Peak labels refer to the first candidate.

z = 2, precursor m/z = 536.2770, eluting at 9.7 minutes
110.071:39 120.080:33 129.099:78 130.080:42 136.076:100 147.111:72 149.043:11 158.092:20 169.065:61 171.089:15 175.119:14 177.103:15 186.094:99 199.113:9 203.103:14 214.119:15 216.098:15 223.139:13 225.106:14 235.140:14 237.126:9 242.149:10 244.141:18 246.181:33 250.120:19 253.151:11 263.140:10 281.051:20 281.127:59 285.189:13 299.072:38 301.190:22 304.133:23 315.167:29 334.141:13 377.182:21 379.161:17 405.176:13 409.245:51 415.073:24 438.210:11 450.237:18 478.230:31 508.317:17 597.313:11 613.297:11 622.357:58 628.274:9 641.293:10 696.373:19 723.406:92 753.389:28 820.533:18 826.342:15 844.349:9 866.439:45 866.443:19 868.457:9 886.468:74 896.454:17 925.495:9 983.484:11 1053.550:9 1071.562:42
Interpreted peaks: 147.11: y1 +K, 246.18: y2 +V, 409.25: y3 +Y, 508.32: y4 +V, 622.36: y5 +N, 723.41: y6 +T, 886.47: y7 +Y, 868.46: y7-H2O, 983.48: y8-NH3, 158.09: a2, 315.17: TNV internal, 377.18: NVY internal, 379.16: NYT internal, 478.23: YTNV internal, 136.08: Y immonium
Matches:
1. ANYTNVYVK (confidence 99%)
PTMs: none | Chemical formula: C49H74N12O15 | Monoisotopic mass: 1070.5397 Da | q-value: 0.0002 | Neutral mass: 1070.539 Da

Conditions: Digest: trypsin.